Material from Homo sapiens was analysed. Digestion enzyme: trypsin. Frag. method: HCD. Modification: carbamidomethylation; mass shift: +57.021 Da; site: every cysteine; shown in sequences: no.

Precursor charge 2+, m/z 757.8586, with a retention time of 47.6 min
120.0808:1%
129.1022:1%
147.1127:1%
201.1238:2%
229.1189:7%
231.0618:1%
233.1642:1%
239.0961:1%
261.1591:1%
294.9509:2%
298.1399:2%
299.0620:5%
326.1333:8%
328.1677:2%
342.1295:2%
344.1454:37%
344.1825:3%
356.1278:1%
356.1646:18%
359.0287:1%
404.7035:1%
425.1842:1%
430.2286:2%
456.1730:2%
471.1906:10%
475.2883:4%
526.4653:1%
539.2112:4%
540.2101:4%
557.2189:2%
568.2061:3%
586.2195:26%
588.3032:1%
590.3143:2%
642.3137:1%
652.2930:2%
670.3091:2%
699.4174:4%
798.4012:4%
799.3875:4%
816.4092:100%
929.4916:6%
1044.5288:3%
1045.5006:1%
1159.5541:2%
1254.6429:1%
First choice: (-17.03)-QMLDDIPEDNTLK, probability 0.99
Modified residues: cyclisation to pyroglutamate on the N-terminus
Elemental formula: C64H103N15O25S
Calculated monoisotopic mass: 1513.6970 Da
Mass error: +3.7 ppm
Explained intensity: 82%
Bond coverage: 7 of 12
Protein: Spermatogenesis-associated protein 22 (SPATA22, Q8NHS9)
Protein positions: 212-224
Taxon: Homo sapiens
Neutral mass: 1513.703 Da
Residues the ladder does not order: Q1-L3, P7-E8, N10-L12
Fragment assignments:
129.1022: y1-H2O
147.1127: y1
201.1238: internal-LD-CO
229.1189: internal-LD
231.0618: internal-DD
328.1677: a3
342.1295: internal-PED
344.1454: internal-LDD
356.1646: b3
456.1730: internal-PEDN
471.1906: b4
475.2883: y4
557.2189: internal-PEDNT
568.2061: b5-H2O
586.2195: b5
590.3143: y5
670.3091: internal-PEDNTL
798.4012: y7-H2O
799.3875: y7-NH3
816.4092: y7
929.4916: y8
1044.5288: y9
1159.5541: y10